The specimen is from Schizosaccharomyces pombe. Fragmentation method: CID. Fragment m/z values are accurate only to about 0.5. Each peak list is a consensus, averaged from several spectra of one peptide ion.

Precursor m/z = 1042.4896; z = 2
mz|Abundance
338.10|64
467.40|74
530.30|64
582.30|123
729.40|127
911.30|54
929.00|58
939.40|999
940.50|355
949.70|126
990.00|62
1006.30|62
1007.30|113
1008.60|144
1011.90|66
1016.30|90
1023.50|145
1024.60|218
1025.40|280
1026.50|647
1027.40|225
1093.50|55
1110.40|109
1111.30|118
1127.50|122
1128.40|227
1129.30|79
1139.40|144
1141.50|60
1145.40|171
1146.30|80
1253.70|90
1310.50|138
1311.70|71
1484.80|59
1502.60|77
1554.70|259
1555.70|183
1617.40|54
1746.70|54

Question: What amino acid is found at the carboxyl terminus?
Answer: R (arginine).

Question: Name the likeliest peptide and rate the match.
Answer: SVDNNPFGNLSPLFDEYR [99%]

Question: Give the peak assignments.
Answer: y2 +YR = 338.10, y3 +E = 467.40, y4 +D = 582.30, y7 +PLF = 939.40, y8 +S = 1026.50, y9 +L = 1139.40, y10 +N = 1253.70, y11 +G = 1310.50, y13 +PF = 1554.70, y16(2+) +DNN = 949.70, b5 = 530.30, b11 = 1145.40, b14 +PLF = 1502.60, b16 +DE = 1746.70, y17-H2O(2+) = 990.00, b11-H2O = 1127.50, b11-NH3 = 1128.40, b14-H2O = 1484.80, y5 or y12(2+) = 729.40, y7 isotope = 940.50, y8 isotope = 1027.40, b11-NH3 isotope = 1129.30, b11 isotope = 1146.30, y11 isotope = 1311.70, y13 isotope = 1555.70

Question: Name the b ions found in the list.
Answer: b5, b11, b14 and b16.